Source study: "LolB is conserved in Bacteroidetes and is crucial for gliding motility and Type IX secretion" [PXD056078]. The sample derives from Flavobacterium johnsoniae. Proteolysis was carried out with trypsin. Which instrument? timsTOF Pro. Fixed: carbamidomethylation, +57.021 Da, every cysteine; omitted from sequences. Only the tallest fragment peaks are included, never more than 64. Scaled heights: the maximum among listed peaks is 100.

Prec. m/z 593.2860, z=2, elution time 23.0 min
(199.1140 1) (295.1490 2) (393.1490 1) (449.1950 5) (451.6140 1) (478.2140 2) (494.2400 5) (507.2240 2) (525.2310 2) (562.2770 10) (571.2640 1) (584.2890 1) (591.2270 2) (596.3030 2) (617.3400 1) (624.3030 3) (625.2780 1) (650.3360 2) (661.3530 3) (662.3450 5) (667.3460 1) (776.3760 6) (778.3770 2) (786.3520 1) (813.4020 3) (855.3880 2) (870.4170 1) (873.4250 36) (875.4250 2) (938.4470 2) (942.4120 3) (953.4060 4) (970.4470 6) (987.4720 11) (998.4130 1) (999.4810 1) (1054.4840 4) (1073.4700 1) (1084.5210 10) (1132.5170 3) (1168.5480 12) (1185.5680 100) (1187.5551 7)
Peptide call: TPNPDVLCNR
Confidence: 99%
Lower-ranked matches: none in contention
Molecular formula: C48H80N16O17S; Theoretical neutral mass: 1184.5608 Da; Cleavages seen: 7 of 9; Protein: tRNA-specific 2-thiouridylase MnmA (mnmA, A5FHA9); Residues: 93-102; Species: Flavobacterium johnsoniae; Residues the ladder does not order: C8-R10
Labelled peaks:
(199.1140 1)[?] (295.1490 2)[?] (393.1490 1)[?] (449.1950 5)[y3] (451.6140 1)[?] (478.2140 2)[?] (494.2400 5)[y8 2+] (507.2240 2)[b5-H2O] (525.2310 2)[b5] (562.2770 10)[y4] (571.2640 1)[?] (584.2890 1)[prec-H2O 2+] (591.2270 2)[?] (596.3030 2)[a6] (617.3400 1)[?] (624.3030 3)[b6] (625.2780 1)[?] (650.3360 2)[?] (661.3530 3)[y5] (662.3450 5)[?] (667.3460 1)[?] (776.3760 6)[y6] (778.3770 2)[?] (786.3520 1)[?] (813.4020 3)[?] (855.3880 2)[?] (870.4170 1)[?] (873.4250 36)[y7] (875.4250 2)[?] (938.4470 2)[?] (942.4120 3)[?] (953.4060 4)[?] (970.4470 6)[y8-NH3] (987.4720 11)[y8] (998.4130 1)[?] (999.4810 1)[?] (1054.4840 4)[?] (1073.4700 1)[?] (1084.5210 10)[y9] (1132.5170 3)[?] (1168.5480 12)[?] (1185.5680 100)[prec] (1187.5551 7)[?]